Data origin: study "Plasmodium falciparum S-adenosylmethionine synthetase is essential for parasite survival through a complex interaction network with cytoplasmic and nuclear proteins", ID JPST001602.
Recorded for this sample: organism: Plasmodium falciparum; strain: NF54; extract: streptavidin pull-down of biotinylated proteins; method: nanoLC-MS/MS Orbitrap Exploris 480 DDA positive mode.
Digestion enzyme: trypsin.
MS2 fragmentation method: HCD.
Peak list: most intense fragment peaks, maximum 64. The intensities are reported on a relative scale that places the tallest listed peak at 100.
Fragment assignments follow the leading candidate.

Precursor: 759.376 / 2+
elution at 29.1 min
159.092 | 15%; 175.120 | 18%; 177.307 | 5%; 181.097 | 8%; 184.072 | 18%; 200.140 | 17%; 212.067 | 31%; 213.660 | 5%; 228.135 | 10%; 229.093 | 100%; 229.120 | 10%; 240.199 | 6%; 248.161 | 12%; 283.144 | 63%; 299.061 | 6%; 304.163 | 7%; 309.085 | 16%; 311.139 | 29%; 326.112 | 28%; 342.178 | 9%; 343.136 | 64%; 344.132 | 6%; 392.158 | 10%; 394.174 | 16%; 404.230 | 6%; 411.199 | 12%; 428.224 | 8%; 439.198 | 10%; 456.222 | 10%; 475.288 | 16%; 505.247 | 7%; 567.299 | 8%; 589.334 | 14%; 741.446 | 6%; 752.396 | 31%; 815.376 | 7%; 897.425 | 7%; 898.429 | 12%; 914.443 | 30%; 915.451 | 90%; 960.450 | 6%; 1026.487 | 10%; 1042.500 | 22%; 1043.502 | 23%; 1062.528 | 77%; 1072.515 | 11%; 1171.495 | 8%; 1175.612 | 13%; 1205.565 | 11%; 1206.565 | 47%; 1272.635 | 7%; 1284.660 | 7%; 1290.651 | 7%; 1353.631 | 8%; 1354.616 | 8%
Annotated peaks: y2 = 248.161 | y4 = 475.288 | y5 = 589.334 | y6 = 752.396 | y7 = 915.451 | y8 = 1062.528 | y9 = 1175.612 | b2 = 229.093 | b3 = 343.136 | b4 = 456.222 | y7-NH3 = 898.429 | y10-NH3 = 1272.635 | b2-NH3 = 212.067 | b3-NH3 = 326.112 | b4-NH3 = 439.198 | b11-H2O = 1353.631 | b11-NH3 = 1354.616 | a4 = 428.224 | int NI-CO = 200.140 | int NI = 228.135 | int FY-CO = 283.144 | int FY = 311.139 | int NNI = 342.178 | int YNN = 392.158
Sequence: NNNIFYYNNLTK, confident, 99%
Elemental formula: C69H100N18O21 | Theoretical neutral mass: 1516.7310 Da | Bonds covered: 8 of 11 | Measured neutral mass: 1516.737 Da | Stretches of unproven order: N9-L10, T11-K12